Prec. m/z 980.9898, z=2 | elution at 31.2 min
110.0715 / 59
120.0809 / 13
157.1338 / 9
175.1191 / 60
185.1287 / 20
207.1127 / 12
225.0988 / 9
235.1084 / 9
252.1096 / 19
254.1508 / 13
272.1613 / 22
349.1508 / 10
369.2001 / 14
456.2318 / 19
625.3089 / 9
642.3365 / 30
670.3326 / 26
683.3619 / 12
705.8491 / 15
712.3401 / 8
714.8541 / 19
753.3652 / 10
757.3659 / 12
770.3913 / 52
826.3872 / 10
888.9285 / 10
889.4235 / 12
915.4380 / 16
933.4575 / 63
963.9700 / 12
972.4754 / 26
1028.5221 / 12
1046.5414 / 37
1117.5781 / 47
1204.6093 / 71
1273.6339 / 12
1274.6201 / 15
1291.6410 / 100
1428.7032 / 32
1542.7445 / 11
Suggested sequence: LASFNHSSALYSNLSGHR
Certainty: 99%
Theoretical neutral mass: 1959.9551 Da
Mass error: +5.1 ppm
Protein: Synemin (SYNM, O15061)
Position in protein: 365-382
Protein's organism: Homo sapiens
Neutral mass: 1959.965 Da
Peaks accounted for:
175.1191  y1+
369.2001  y3+
456.2318  y4+
683.3619  y6+
770.3913  y7+
933.4575  y8+
1046.5414  y9+
1117.5781  y10+
1204.6093  y11+
1291.6410  y12+
1428.7032  y13+
714.8541  y13++
1542.7445  y14+
888.9285  y16++
185.1287  b2+
272.1613  b3+
670.3326  b6+
757.3659  b7+
915.4380  b9+
1028.5221  b10+
1273.6339  y12-H2O+
1274.6201  y12-NH3+
705.8491  y13-H2O++
254.1508  b3-H2O+
826.3872  b8-H2O+
157.1338  a2+
642.3365  a6+
972.4754  parent-NH3++
207.1127  internal SF-CO
225.0988  internal HS
235.1084  internal SF
252.1096  internal NH
349.1508  internal SFN
110.0715  imm. H
120.0809  imm. F
889.4235  y16++ isotope

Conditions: Species of origin: Homo sapiens. Experimental condition: clinical group: histologically normal; time: adult; material: esophagus; extract: basic reversed-phase peptide fractionation; method: basic reversed-phase fractionation, LTQ Orbitrap Velos; fraction: 01. MS2 fragmentation method: HCD.